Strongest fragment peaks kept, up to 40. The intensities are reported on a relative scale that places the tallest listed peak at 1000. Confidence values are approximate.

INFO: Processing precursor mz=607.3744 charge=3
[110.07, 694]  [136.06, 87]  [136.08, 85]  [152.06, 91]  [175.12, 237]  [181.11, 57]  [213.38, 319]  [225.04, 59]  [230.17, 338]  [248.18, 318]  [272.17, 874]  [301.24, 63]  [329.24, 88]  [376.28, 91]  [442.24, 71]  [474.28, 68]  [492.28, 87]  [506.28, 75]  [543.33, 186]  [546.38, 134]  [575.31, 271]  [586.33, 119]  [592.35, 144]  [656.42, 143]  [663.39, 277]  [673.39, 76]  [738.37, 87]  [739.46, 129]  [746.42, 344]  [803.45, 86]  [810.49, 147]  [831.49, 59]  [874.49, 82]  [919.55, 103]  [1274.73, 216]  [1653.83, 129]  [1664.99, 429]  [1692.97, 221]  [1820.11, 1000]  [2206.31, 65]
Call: (tmt)-DALK(tmt)SSVDAVK(tmt)
Probability correct: 0.90
Also possible: none found
Mods: a TMT 6/10/11-plex tag on the N-terminus, a TMT 6/10/11-plex tag on K4 and a TMT 6/10/11-plex tag on K11
Precursor mass error: -0.5 ppm
Explained intensity: 23%
Bond coverage: 3 of 10
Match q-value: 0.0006
Protein: Collagen alpha-1(VI) chain (COL6A1, P12109)
Taxon: Homo sapiens
Precursor neutral mass: 1819.101 Da
Order taken from the database: D1-D8
Ion assignments: 376.28 (y1), 546.38 (y3), 1274.73 (b8), 673.39 (b9²⁺), 1820.11 (p), 230.17 (tag ion)

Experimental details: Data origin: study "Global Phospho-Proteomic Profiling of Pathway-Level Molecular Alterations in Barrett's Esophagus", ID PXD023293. Sample organism: Homo sapiens. Experimental condition: material: esophageal biopsy; multiplexed: Barrett's esophagus, paired adjacent normal and non-Barrett's control biopsies. Cleavage enzyme: trypsin. Measured on Q Exactive HF-X. Processing: isotope clusters collapsed and converted to charge 1; other peaks left as measured.